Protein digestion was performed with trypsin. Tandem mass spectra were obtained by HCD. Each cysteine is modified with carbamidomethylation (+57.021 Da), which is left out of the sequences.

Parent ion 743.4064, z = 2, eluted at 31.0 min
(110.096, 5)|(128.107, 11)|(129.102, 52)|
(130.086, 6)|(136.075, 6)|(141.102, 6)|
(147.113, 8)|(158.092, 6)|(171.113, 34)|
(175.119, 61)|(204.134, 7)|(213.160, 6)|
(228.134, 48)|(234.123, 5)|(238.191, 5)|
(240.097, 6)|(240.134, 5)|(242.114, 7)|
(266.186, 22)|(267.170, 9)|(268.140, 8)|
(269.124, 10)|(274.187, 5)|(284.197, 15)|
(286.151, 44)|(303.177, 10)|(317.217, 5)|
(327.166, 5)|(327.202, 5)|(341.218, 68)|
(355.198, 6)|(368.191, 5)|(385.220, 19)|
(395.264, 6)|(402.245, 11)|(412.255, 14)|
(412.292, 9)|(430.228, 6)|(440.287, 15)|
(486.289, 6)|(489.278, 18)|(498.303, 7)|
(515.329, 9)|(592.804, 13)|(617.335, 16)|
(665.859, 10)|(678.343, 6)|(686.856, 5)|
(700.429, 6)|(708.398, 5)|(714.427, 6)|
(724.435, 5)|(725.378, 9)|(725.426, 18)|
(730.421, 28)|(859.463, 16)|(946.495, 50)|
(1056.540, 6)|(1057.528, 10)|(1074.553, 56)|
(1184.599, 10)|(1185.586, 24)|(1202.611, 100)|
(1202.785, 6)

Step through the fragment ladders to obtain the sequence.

The precursor appears at m/z 743.4064 with charge 2+; its neutral mass is 1484.798 Da.

For the y series, read from the C-terminus and start from water plus a proton (19.018):
y1 175.119: +156.101 = R
y2 274.187: +99.068 = V
y3 402.245: +128.058 = Q
y4 489.278: +87.033 = S
y5 617.335: +128.057 = Q
y6 730.421: +113.086 = L/I
y7 859.463: +129.042 = E
y8 946.495: +87.032 = S
y9 1074.553: +128.058 = Q
y10 1202.611: +128.058 = Q
Remaining mass between the last y ion and MH+: 283.19 = a gap that this step does not resolve

b series | from N-terminus | start H+ (1.007):
b 284.197: +283.190 = a gap that this step does not resolve
b 412.255: +128.058 = Q

Putting the steps together: (283.190 Da)QQSELQSQVR. This is not a full sequence. I and L are not distinguished.

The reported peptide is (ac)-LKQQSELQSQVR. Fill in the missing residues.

Gap 283.190 -> (ac)-LK (283.190)
The peptide's calculated mass is 1484.795 Da.

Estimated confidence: confident
Ion assignments: 175.119 is y1; 274.187 is y2; 402.245 is y3; 489.278 is y4; 617.335 is y5; 730.421 is y6; 859.463 is y7; 946.495 is y8; 1074.553 is y9; 1202.611 is y10; 665.859 is y11^2+; 284.197 is b2; 412.255 is b3; 158.092 is y1-NH3; 385.220 is y3-NH3; 1056.540 is y9-H2O; 1057.528 is y9-NH3; 1184.599 is y10-H2O; 1185.586 is y10-NH3; 592.804 is y10-H2O^2+; 266.186 is b2-H2O; 267.170 is b2-NH3; 128.107 is a1; 228.134 is QV internal